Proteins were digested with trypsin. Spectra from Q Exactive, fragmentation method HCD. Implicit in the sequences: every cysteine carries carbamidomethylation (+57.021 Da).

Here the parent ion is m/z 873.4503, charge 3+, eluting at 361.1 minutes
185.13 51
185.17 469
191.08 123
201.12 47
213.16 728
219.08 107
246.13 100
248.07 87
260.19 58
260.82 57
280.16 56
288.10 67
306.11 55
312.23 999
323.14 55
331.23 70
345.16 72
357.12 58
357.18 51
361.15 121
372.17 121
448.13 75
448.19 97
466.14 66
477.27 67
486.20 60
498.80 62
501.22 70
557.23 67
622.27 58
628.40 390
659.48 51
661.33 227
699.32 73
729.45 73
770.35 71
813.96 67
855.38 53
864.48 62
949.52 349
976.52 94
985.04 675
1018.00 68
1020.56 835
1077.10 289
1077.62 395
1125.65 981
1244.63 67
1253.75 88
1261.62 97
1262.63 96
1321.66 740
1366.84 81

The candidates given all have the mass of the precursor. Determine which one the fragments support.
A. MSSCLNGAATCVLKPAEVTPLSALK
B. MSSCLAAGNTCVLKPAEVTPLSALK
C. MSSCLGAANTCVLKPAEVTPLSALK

Answer: B

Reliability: near certain, 99%
Fragment annotation: y11+ at 1125.65 | y20++ at 1020.56 | int(VL) at 213.16 | y19++ at 985.04 | int(VL-CO) at 185.17 | y6+ at 628.40 | y18++ at 949.52 | y21++ at 1077.10 | a2+ at 191.08 | int(SCL) at 361.15 | b2+ at 219.08 | int(SSCL) at 448.19 | y19-NH3++ at 976.52 | y12+ at 1253.75 | int(SC) at 248.07 | y13+ at 1366.84 | b4-H2O+ at 448.13 | y7+ at 729.45 | int(CLA) at 345.16 | y3+ at 331.23 | b3-H2O+ at 288.10 | b4+ at 466.14 | y2+ at 260.19 | b3+ at 306.11 | int(LA) at 185.13 | y4-NH3++ at 201.12